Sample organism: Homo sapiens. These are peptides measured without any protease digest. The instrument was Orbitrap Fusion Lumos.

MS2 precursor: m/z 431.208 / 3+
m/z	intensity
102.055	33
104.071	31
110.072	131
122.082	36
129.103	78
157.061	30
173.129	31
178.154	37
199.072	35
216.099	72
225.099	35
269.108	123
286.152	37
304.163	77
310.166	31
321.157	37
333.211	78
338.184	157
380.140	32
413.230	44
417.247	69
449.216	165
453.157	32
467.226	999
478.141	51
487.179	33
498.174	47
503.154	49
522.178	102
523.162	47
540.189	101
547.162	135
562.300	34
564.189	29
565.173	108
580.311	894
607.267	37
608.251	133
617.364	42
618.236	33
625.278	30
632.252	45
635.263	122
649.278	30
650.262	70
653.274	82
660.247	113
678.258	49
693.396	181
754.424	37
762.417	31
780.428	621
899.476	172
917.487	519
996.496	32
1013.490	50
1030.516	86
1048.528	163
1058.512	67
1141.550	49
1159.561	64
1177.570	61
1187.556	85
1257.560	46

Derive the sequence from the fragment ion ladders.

Given a precursor m/z of 431.208 and a charge of 3+, the neutral mass equals 1290.602 Da.

y ladder from the C-terminus, baseline water + proton = 19.018:
y2 338.184: +319.166 = perhaps R + Y (order unknown)
y3 467.226: +129.042 = E
y4 580.311: +113.085 = L/I
y5 693.396: +113.085 = L/I
y6 780.428: +87.032 = S
y7 917.487: +137.059 = H
y8 1048.528: +131.041 = M
y9 1177.570: +129.042 = E
Difference between MH+ and the last y ion: 114.04 = N

From these steps alone: NEMHSLLE[319.166]. Leu and Ile weigh the same, so both are written L.

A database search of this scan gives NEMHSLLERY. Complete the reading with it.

319.166 Da is RY, whose residues add up to 319.164.
The whole peptide comes to 1290.603 Da, against 1290.602 measured.

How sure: 0.99
What each peak is:
- 338.184: y2
- 467.226: y3
- 580.311: y4
- 693.396: y5
- 780.428: y6
- 917.487: y7
- 1048.528: y8
- 1177.570: y9
- 321.157: y2-NH3
- 449.216: y3-H2O
- 562.300: y4-H2O
- 762.417: y6-H2O
- 899.476: y7-H2O
- 1030.516: y8-H2O
- 1159.561: y9-H2O
- 216.099: a2
- 225.099: internal-HS
- 269.108: internal-MH
- 286.152: internal-ER
- 102.055: imm E
- 110.072: imm H